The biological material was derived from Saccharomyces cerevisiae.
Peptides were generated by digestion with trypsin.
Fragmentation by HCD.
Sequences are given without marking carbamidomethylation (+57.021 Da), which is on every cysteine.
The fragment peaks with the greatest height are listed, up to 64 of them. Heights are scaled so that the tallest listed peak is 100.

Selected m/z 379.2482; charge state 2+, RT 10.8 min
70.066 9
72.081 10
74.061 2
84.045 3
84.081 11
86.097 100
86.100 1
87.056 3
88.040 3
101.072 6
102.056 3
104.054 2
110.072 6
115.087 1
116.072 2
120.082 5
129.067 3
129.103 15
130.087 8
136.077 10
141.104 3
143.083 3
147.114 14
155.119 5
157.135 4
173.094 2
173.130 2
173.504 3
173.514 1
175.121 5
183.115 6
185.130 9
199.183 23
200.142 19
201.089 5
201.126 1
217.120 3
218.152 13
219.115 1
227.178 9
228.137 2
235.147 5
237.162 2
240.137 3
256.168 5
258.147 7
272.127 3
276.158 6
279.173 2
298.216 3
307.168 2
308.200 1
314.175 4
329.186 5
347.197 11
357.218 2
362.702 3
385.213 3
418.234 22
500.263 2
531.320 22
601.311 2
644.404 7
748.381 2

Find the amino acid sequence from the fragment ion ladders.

Precursor m/z 379.2482, charge 2+, neutral mass 756.482 Da.

In the y series, reading runs from the C-terminus and begins at water plus a proton (19.018):
y1 147.114: +128.096 = K
y2 276.158: +129.044 = E
y3 347.197: +71.039 = A
y4 418.234: +71.037 = A
y5 531.320: +113.086 = L/I
y6 644.404: +113.084 = L/I
From: last y ion; to: whole peptide (MH+); difference: 113.09 = L/I

Answer: the peptide is ILIAAEK, with calculated mass 756.475 Da. These steps cannot tell L from I.

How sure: almost certain, 99%
What each peak is:
84.05: E-18 immonium
84.08: K-17 immonium
86.10: L/I immonium
102.06: E immonium
115.09: internal AA-28
129.10: y1-18
130.09: y1-17
143.08: internal AA
147.11: y1
157.14: internal IA-28
173.09: internal AE-28
185.13: internal IA
199.18: a2
201.09: internal AE
227.18: b2
256.17: internal IAA
258.15: y2-18
272.13: internal AAE
276.16: y2
298.22: internal LIA
329.19: y3-18
347.20: y3
385.21: internal IAAE
418.23: y4
531.32: y5
644.40: y6